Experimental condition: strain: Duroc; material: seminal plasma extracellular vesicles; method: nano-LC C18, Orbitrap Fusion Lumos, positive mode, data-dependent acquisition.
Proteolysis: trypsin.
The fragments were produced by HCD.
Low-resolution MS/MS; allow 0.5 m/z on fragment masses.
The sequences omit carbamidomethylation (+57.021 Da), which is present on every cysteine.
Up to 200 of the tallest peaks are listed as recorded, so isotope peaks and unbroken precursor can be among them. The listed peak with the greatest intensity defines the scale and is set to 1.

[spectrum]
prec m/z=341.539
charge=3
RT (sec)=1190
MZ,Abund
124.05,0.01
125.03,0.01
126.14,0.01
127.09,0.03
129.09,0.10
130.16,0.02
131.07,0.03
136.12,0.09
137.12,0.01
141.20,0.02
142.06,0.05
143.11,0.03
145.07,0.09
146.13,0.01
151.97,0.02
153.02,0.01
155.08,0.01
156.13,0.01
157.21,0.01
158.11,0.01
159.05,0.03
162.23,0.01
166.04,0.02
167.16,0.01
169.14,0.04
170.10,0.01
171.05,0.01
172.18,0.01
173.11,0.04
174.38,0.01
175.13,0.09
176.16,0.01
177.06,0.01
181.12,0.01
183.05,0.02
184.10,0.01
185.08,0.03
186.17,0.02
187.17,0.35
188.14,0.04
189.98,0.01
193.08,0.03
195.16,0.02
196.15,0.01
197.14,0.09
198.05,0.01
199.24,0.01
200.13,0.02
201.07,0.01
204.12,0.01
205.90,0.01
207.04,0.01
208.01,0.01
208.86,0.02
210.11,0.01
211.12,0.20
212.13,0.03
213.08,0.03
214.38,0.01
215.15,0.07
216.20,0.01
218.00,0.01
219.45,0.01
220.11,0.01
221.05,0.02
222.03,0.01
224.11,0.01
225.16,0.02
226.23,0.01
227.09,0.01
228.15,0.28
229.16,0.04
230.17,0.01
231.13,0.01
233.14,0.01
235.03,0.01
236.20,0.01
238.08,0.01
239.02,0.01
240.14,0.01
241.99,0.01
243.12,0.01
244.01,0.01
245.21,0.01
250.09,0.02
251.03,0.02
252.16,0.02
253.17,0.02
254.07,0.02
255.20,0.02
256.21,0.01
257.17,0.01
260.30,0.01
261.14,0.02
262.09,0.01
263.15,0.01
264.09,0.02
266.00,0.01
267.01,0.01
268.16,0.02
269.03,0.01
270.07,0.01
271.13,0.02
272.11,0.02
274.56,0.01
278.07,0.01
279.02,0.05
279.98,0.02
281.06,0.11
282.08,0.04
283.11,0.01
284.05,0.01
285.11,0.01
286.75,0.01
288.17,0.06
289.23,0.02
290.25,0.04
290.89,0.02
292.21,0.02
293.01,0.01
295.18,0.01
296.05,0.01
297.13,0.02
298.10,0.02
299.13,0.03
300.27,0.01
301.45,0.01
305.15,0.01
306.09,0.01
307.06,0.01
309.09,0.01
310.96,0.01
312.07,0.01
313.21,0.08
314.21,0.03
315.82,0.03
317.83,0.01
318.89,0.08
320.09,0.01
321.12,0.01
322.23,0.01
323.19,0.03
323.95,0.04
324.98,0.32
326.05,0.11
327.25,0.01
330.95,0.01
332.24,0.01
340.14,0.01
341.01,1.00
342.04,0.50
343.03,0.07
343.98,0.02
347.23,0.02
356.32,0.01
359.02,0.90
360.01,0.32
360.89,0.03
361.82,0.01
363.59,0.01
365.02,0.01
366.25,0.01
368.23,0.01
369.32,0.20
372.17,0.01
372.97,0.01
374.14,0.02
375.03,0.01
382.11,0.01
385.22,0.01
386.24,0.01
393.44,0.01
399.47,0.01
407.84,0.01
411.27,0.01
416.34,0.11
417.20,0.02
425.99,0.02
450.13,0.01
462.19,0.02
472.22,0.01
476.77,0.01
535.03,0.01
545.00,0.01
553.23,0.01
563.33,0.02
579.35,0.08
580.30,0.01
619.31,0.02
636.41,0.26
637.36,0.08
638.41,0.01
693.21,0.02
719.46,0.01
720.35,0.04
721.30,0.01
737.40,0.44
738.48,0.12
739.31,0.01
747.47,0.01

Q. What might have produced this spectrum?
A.
#1 ATITGYKIR [very high, 99%]

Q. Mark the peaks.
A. Imm-Y 136.12 | a2 145.07 | b2 173.11 | y1 175.13 | b3-H2O 268.16 | y2 288.17 | y4^2 290.25 | y5^2 318.89 | y6^2 369.32 | y3 416.34 | y3 iso1 417.20 | y4 579.35 | y4 iso1 580.30 | y5 636.41 | y5 iso1 637.36 | y6 737.40 | y6 iso1 738.48